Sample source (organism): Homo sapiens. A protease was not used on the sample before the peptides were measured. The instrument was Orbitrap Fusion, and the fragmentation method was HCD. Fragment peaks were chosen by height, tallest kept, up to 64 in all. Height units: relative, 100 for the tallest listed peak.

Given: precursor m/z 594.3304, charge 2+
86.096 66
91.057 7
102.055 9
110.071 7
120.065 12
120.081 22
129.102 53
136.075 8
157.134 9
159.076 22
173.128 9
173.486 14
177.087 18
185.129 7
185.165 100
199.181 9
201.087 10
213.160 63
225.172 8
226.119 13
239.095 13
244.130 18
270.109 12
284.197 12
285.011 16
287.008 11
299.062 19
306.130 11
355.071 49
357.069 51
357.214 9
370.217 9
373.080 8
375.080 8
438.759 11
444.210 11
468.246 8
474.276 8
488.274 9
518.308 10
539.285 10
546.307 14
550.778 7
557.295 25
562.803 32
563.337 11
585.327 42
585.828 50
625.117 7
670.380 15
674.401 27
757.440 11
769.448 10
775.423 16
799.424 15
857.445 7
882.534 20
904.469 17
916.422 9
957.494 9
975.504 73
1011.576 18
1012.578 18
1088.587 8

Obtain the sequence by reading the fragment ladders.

For the precursor at m/z 594.3304 in charge state 2+, the neutral mass is 1186.646 Da.

y series from the C-terminal end, starting value H2O + H+ (19.018):
y1 120.065: +101.047 = T
y2 177.087: +57.022 = G
y3 306.130: +129.043 = E
y 775.423: +469.293 = unidentified residues
y 904.469: +129.046 = E
y 975.504: +71.035 = A
y 1088.587: +113.083 = L/I
MH+ exceeds the last y ion by 99.07, corresponding to V

b ladder as read from the N-terminus, with a proton (1.007) as the base:
b2 213.160: +212.153 = a gap that fits L/I + V (order open)
b3 284.197: +71.037 = A
b 769.448: +485.251 = unidentified residues
b 882.534: +113.086 = L/I
b 1011.576: +129.042 = E
Final b -> MH+ less water: 158.07 = a gap that fits A + S, or G + T (order open)

From b 769.448, y 775.423 and the neutral mass: 356.21 = unidentified residues

Sequence with mass gaps: VLAE<356.21>LEGT. I and L are not distinguished.

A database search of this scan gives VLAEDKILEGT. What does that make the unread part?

DKI accounts for the 356.21 gap (calc. 356.206).
Calculated mass 1186.645 Da; observed 1186.646 Da.

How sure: 99%
Peaks accounted for: 120.065 is y1 | 177.087 is y2 | 306.130 is y3 | 775.423 is y7 | 904.469 is y8 | 975.504 is y9 | 1088.587 is y10 | 213.160 is b2 | 284.197 is b3 | 769.448 is b7 | 882.534 is b8 | 1011.576 is b9 | 102.055 is y1-H2O | 159.076 is y2-H2O | 957.494 is y9-H2O | 185.165 is a2 | 585.327 is precursor-H2O(2+) | 157.134 is LA-CO internal | 185.129 is LA internal | 201.087 is AE internal | 244.130 is DK internal | 357.214 is DKI internal | 444.210 is AEDK internal | 86.096 is imm L/I | 585.828 is precursor-H2O(2+) isotope | 1012.578 is b9 isotope